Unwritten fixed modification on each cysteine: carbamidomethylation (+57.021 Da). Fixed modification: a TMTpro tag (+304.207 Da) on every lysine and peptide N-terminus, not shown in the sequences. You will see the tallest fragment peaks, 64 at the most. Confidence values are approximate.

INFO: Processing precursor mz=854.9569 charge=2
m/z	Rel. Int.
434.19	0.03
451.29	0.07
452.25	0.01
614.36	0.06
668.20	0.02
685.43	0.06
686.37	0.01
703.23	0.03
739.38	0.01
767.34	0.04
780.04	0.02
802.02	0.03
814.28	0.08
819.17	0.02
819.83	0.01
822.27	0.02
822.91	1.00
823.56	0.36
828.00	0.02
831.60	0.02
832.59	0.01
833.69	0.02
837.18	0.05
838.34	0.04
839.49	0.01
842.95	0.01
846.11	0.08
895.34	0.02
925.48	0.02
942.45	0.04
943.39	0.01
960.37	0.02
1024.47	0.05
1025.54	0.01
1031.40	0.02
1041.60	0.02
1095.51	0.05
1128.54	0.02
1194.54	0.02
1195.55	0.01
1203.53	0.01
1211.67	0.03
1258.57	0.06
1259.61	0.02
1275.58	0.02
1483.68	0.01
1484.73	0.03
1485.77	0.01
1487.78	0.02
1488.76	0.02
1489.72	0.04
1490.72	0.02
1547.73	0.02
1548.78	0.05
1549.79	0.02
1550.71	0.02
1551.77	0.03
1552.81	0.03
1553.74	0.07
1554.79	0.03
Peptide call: EM[+15.9949]SVQEAYK
Confidence: 0.99
Chemical formula: C62[13C]14H123N13[15N]4O24S
Calculated mass: 1707.8999 Da
Mass error: -0.4 ppm
Backbone bonds with an ion: 6 of 8
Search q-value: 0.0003
Protein: Desmoplakin (DSP, P15924)
Position in protein: 2476-2484
Species: Homo sapiens
Measured neutral mass: 1707.899 Da
Order not fixed by the main ion series: M2-V4
Identified fragments:
mz,ion
434.19,b1
451.29,y1
452.25,y1 isotope
614.36,y2
685.43,y3
686.37,y3 isotope
767.34,b4
846.11,precursor-H2O 2+
895.34,b5
925.48,y5-NH3
942.45,y5
943.39,y5 isotope
1024.47,b6
1025.54,b6 isotope
1095.51,b7
1275.58,y8

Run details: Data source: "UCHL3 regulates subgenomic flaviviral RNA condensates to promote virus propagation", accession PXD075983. The biological source of the sample is Homo sapiens. The study asks which host proteins associate with Zika virus subgenomic flaviviral RNA (sfRNA) during infection. HEK293 cells expressing a BoxB-tagged sfRNA or a control RNA motif together with the BASU biotin ligase were infected with Zika virus or mock-infected, and biotinylated proteins were captured on streptavidin and quantified by isobaric-labelled LC-MS/MS. Experimental condition: strain: HEK293; material: streptavidin pulldown of cell lysate; extract: biotinylated proteins (BASU proximity labelling, streptavidin enrichment); mixed conditions: ZIKV sfRNA-BoxB or control RNA motif, Zika virus or mock infection. Enzyme used for proteolysis: trypsin. The peptide ions were fragmented by CID; the mass spectrometer was Q Exactive HF. Expect fragment mass errors of up to 0.5 m/z.